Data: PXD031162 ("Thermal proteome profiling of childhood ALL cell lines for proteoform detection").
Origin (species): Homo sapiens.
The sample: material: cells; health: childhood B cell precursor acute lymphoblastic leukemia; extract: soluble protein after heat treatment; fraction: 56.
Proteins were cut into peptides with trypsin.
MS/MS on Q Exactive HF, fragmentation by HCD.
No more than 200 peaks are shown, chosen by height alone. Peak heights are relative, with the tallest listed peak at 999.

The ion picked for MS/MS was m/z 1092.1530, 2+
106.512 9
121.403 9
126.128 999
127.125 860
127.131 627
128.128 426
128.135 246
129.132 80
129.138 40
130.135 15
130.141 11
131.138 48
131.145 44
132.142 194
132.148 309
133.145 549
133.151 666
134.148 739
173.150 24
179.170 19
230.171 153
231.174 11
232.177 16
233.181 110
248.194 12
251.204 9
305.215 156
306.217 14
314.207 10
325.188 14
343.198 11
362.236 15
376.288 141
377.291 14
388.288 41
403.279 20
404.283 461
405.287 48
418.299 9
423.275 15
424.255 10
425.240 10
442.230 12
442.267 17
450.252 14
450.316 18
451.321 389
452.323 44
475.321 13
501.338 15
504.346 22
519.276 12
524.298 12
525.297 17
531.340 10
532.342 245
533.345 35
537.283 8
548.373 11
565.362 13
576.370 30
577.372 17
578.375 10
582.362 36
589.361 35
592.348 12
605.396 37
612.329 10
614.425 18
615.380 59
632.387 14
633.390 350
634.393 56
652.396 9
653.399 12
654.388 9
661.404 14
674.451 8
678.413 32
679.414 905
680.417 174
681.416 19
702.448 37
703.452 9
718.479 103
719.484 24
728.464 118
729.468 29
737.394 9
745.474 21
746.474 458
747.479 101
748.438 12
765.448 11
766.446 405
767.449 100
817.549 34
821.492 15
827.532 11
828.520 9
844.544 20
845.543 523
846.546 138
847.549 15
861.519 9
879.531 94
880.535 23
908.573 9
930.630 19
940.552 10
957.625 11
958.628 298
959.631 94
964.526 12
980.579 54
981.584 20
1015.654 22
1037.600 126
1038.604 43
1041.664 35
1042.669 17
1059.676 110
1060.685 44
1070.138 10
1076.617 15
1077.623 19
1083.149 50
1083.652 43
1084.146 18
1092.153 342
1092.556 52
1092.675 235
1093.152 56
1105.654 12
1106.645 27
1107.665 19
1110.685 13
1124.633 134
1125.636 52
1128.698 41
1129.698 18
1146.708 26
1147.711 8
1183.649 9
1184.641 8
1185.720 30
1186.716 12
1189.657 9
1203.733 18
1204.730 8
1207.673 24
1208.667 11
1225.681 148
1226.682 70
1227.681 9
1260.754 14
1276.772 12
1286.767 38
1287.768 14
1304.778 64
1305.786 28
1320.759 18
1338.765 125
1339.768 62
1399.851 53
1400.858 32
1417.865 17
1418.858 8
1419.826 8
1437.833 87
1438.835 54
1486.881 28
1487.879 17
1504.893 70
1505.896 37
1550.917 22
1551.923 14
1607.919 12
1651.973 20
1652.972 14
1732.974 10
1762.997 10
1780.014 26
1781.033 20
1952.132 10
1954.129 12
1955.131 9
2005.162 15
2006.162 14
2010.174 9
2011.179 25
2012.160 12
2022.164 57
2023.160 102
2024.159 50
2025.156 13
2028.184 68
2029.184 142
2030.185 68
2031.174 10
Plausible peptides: {"[TMTpro]-VQTIVLTSGTLSPMK[TMTpro]": 0.99}
Mods: a TMTpro tag on the N-terminus and a TMTpro tag on K15; Chemical formula: C85[13C]14H173N19[15N]4O28S; Monoisotopic mass: 2182.2892 Da; Matched intensity: 86%; Cleavages seen: 14 of 14; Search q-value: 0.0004; Source protein: Fanconi anemia group J protein (BRIP1, Q9BX63); Residues whose order the peaks leave open: none
Identified fragments: 451.321 [y1]; 582.362 [y2]; 679.414 [y3]; 766.446 [y4]; 879.531 [y5]; 980.579 [y6]; 1037.600 [y7]; 1124.633 [y8]; 1225.681 [y9]; 1338.765 [y10]; 1437.833 [y11]; 1550.917 [y12]; 1651.973 [y13]; 1780.014 [y14]; 404.283 [b1]; 532.342 [b2]; 633.390 [b3]; 746.474 [b4]; 845.543 [b5]; 958.628 [b6]; 1059.676 [b7]; 1146.708 [b8]; 1203.733 [b9]; 1304.778 [b10]; 1417.865 [b11]; 1504.893 [b12]; 1732.974 [b14]; 661.404 [y3-H2O]; 748.438 [y4-H2O]; 861.519 [y5-H2O]; 1207.673 [y9-H2O]; 1320.759 [y10-H2O]; 1419.826 [y11-H2O]; 1762.997 [y14-NH3]; 615.380 [b3-H2O]; 728.464 [b4-H2O]; 827.532 [b5-H2O]; 828.520 [b5-NH3]; 1041.664 [b7-H2O]; 1128.698 [b8-H2O]; 1185.720 [b9-H2O]; 1286.767 [b10-H2O]; 1399.851 [b11-H2O]; 1486.881 [b12-H2O]; 376.288 [a1]; 504.346 [a2]; 605.396 [a3]; 718.479 [a4]; 817.549 [a5]; 930.630 [a6]; 1083.149 [p-H2O²⁺]; 1092.153 [p²⁺]; 314.207 [internal TIV]; 325.188 [internal QTI-H2O]; 343.198 [internal QTI]; 442.267 [internal QTIV]; 305.215 [cleaved tag]; 126.128 [tag reporter]; 127.125 [tag reporter]; 127.131 [tag reporter]; 128.128 [tag reporter]; 128.135 [tag reporter]; 129.132 [tag reporter]; 129.138 [tag reporter]; 130.135 [tag reporter]; 130.141 [tag reporter]; 131.138 [tag reporter]; 131.145 [tag reporter]; 132.142 [tag reporter]; 132.148 [tag reporter]; 133.145 [tag reporter]; 133.151 [tag reporter]; 134.148 [tag reporter]; 306.217 [cleaved tag isotope]; 377.291 [a1 isotope]; 405.287 [b1 isotope]; 452.323 [y1 isotope]; 533.345 [b2 isotope]; 634.393 [b3 isotope]; 680.417 [y3 isotope]; 681.416 [y3 2nd isotope]; 719.484 [a4 isotope]; 729.468 [b4-H2O isotope]; 747.479 [b4 isotope]; 767.449 [y4 isotope]; 846.546 [b5 isotope]; 847.549 [b5 2nd isotope]; 880.535 [y5 isotope]; 959.631 [b6 isotope]; 981.584 [y6 isotope]; 1038.604 [y7 isotope]; 1042.669 [b7-H2O isotope]; 1060.685 [b7 isotope]; 1083.652 [p-H2O²⁺ isotope]; 1084.146 [p-H2O²⁺ 2nd isotope]; 1125.636 [y8 isotope]; 1129.698 [b8-H2O isotope]; 1147.711 [b8 isotope]; 1186.716 [b9-H2O isotope]; 1204.730 [b9 isotope]; 1208.667 [y9-H2O isotope]; 1226.682 [y9 isotope]; 1227.681 [y9 2nd isotope]; 1287.768 [b10-H2O isotope]; 1305.786 [b10 isotope]; 1339.768 [y10 isotope]; 1400.858 [b11-H2O isotope]; 1418.858 [b11 isotope]; 1438.835 [y11 isotope]; 1487.879 [b12-H2O isotope]; 1505.896 [b12 isotope]; 1551.923 [y12 isotope]; 1652.972 [y13 isotope]
Apparently also in the isolation window: [TMTpro]-GLTPTGMLPSGVLSGGK[TMTpro] (2+), giving 475.321 [b2]; 565.362 [y3]; 576.370 [b3]; 652.396 [y4]; 1105.654 [y9]